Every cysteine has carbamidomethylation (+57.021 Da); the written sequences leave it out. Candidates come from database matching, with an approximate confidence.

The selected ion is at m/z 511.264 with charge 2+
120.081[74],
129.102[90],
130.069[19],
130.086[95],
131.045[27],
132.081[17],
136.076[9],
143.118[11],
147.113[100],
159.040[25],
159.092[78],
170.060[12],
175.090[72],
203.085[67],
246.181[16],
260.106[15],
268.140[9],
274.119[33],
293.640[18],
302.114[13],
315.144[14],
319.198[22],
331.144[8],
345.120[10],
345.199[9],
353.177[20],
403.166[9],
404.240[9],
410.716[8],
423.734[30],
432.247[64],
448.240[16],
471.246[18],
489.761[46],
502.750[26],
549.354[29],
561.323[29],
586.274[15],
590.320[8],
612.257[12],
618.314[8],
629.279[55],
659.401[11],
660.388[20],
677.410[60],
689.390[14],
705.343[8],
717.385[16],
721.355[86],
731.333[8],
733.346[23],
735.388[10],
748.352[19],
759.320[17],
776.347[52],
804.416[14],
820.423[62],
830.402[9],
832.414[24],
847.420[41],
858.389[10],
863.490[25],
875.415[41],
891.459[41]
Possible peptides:
1. (carb)-DWQRFVK (highly likely, 90%)
PTMs: carbamylation on the N-terminus; Calculated mass: 1020.5141 Da; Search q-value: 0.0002; Source protein: 60S ribosomal protein L13 (LOC113497028, A0A7E5VV98)
Annotated peaks:
y1 +K 147.113
y2 +V 246.181
y4 +RF 549.354
y5 +Q 677.410
y6 +W 863.490
y6++ 432.247
b1 +(carb)-D 159.040
b2 +W 345.120
b4 +QR 629.279
b4++ 315.144
b5 +F 776.347
b6 +V 875.415
y1-H2O 129.102
y1-NH3 130.086
y5-NH3 660.388
y6-NH3++ 423.734
b4-NH3 612.257
b5-NH3 759.320
b6-NH3 858.389
a1 131.045
a5 748.352
a6 847.420
prec-NH3++ 502.750
internal WQR 471.246
internal WQRF 618.314
F immonium 120.081
W immonium 159.092

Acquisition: The sample was prepared from Trichoplusia ni. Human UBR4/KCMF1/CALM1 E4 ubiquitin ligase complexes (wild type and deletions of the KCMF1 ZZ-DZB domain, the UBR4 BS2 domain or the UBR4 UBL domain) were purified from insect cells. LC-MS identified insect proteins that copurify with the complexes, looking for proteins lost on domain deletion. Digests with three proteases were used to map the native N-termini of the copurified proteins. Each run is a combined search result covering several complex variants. Conditions of this sample: strain: High Five cells; material: purified recombinant human UBR4/KCMF1/CALM1 complex with copurified insect proteins; extract: HisTrap affinity and size-exclusion purification. Digestion protease: trypsin. Tandem mass spectra were obtained on Orbitrap Exploris 480 by means of HCD fragmentation.